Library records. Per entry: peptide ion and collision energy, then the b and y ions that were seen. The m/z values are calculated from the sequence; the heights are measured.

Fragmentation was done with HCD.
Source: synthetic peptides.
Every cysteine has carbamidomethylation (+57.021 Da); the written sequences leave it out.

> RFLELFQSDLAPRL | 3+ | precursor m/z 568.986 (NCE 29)
mz:273.655 int:1 "b4 2+"
mz:285.192 int:1 "y5 2+"
mz:330.197 int:3 "b5 2+"
mz:385.256 int:35 "y3"
mz:403.732 int:7 "b6 2+"
mz:417.261 int:4 "b3"
mz:450.251 int:3 "y8 2+"
mz:456.293 int:45 "y4"
mz:467.761 int:3 "b7 2+"
mz:511.277 int:4 "b8 2+"
mz:546.303 int:35 "b4"
mz:568.790 int:2 "b9 2+"
mz:569.377 int:54 "y5"
mz:659.388 int:100 "b5"
mz:684.404 int:26 "y6"
mz:771.436 int:62 "y7"
mz:806.456 int:48 "b6"
mz:899.495 int:16 "y8"
mz:934.515 int:11 "b7"
mz:1021.547 int:1 "b8"
mz:1046.563 int:2 "y9"
mz:1136.573 int:12 "b9"

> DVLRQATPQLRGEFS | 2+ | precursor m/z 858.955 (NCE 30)
mz:215.103 int:6 "b2"
mz:253.118 int:6 "y2"
mz:484.288 int:11 "b4"
mz:553.285 int:3 "y10 2+"
mz:561.817 int:2 "b10 2+"
mz:612.346 int:3 "b5"
mz:639.867 int:18 "b11 2+"
mz:668.378 int:3 "b12 2+"
mz:683.383 int:5 "b6"
mz:695.365 int:3 "y12 2+"
mz:732.900 int:20 "b13 2+"
mz:751.907 int:4 "y13 2+"
mz:784.431 int:19 "b7"
mz:801.442 int:100 "y14 2+"
mz:806.434 int:9 "b14 2+"
mz:933.479 int:18 "y8"
mz:1009.543 int:5 "b9"
mz:1034.526 int:7 "y9"
mz:1105.564 int:7 "y10"
mz:1233.622 int:13 "y11"

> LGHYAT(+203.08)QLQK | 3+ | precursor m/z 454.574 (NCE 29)
mz:147.113 int:29 "y1"
mz:275.171 int:25 "y2"
mz:308.172 int:100 "b3"
mz:388.255 int:10 "y3"
mz:471.235 int:23 "b4"
mz:516.314 int:8 "y4"
mz:542.272 int:12 "b5"

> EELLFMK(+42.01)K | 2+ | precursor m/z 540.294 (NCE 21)
mz:147.113 int:6 "y1"
mz:259.092 int:18 "b2"
mz:317.218 int:9 "y2"
mz:354.709 int:5 "y5 2+"
mz:372.177 int:12 "b3"
mz:411.251 int:10 "y6 2+"
mz:448.259 int:40 "y3"
mz:467.241 int:31 "b7 2+"
mz:485.261 int:4 "b4"
mz:595.327 int:100 "y4"
mz:632.329 int:1 "b5"
mz:708.411 int:33 "y5"
mz:821.495 int:22 "y6"
mz:933.475 int:1 "b7"

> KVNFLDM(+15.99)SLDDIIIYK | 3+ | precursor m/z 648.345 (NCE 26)
mz:147.113 int:6 "y1"
mz:228.171 int:2 "b2"
mz:310.176 int:20 "y2"
mz:342.214 int:5 "b3"
mz:359.200 int:2 "b6 2+"
mz:423.260 int:16 "y3"
mz:432.718 int:9 "b7 2+"
mz:476.234 int:7 "b8 2+"
mz:489.282 int:7 "b4"
mz:496.787 int:2 "y8 2+"
mz:536.344 int:14 "y4"
mz:590.289 int:1 "b10 2+"
mz:602.366 int:14 "b5"
mz:613.820 int:3 "y10 2+"
mz:649.428 int:9 "y5"
mz:704.345 int:3 "b12 2+"
mz:717.393 int:24 "b6"
mz:760.887 int:2 "b13 2+"
mz:764.455 int:21 "y6"
mz:864.428 int:10 "b7"
mz:879.482 int:100 "y7"
mz:951.460 int:31 "b8"
mz:992.566 int:15 "y8"
mz:1064.544 int:1 "b9"
mz:1079.598 int:16 "y9"
mz:1294.598 int:5 "b11"
mz:1407.682 int:2 "b12"

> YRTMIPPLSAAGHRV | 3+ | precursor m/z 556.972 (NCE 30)
mz:118.086 int:6 "y1"
mz:234.638 int:4 "y4 2+"
mz:270.156 int:8 "y5 2+"
mz:305.675 int:5 "y6 2+"
mz:333.176 int:3 "b5 2+"
mz:349.191 int:10 "y7 2+"
mz:381.702 int:74 "b6 2+"
mz:411.246 int:5 "y3"
mz:430.228 int:24 "b7 2+"
mz:454.259 int:6 "y9 2+"
mz:468.268 int:24 "y4"
mz:486.770 int:11 "b8 2+"
mz:502.785 int:61 "y10 2+"
mz:530.286 int:8 "b9 2+"
mz:539.305 int:34 "y5"
mz:552.260 int:12 "b4"
mz:610.342 int:19 "y6"
mz:665.344 int:100 "b5"
mz:697.374 int:60 "y7"
mz:698.364 int:17 "b13 2+"
mz:762.397 int:4 "b6"
mz:810.458 int:14 "y8"
mz:907.511 int:24 "y9"
mz:972.534 int:7 "b8"
mz:1004.564 int:5 "y10"

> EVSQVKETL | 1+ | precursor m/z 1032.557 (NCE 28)
mz:229.118 int:10 "b2"
mz:444.209 int:44 "b4"
mz:490.287 int:79 "y4"
mz:543.277 int:54 "b5"
mz:589.356 int:26 "y5"
mz:671.372 int:12 "b6"
mz:717.414 int:8 "y6"
mz:800.415 int:100 "b7"
mz:804.446 int:26 "y7"
mz:901.463 int:61 "b8"
mz:903.515 int:5 "y8"

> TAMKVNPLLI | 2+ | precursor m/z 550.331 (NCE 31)
mz:132.102 int:16 "y1"
mz:173.092 int:26 "b2"
mz:245.186 int:32 "y2"
mz:323.173 int:4 "b6 2+"
mz:371.699 int:76 "b7 2+"
mz:428.241 int:4 "b8 2+"
mz:455.323 int:3 "y4"
mz:531.296 int:5 "b5"
mz:645.339 int:100 "b6"
mz:742.392 int:7 "b7"
mz:855.476 int:69 "b8"
mz:927.570 int:8 "y8"
mz:968.560 int:13 "b9"

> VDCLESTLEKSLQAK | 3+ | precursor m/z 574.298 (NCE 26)
mz:147.113 int:4 "y1"
mz:215.103 int:25 "b2"
mz:218.150 int:2 "y2"
mz:337.713 int:1 "y6 2+"
mz:375.133 int:12 "b3"
mz:509.301 int:4 "y9 2+"
mz:546.325 int:4 "y5"
mz:552.817 int:14 "y10 2+"
mz:617.338 int:43 "y11 2+"
mz:673.880 int:42 "y12 2+"
mz:753.895 int:91 "y13 2+"
mz:811.409 int:100 "y14 2+"
mz:916.546 int:1 "y8"
mz:1017.594 int:1 "y9"
mz:1104.626 int:5 "y10"
mz:1233.668 int:1 "y11"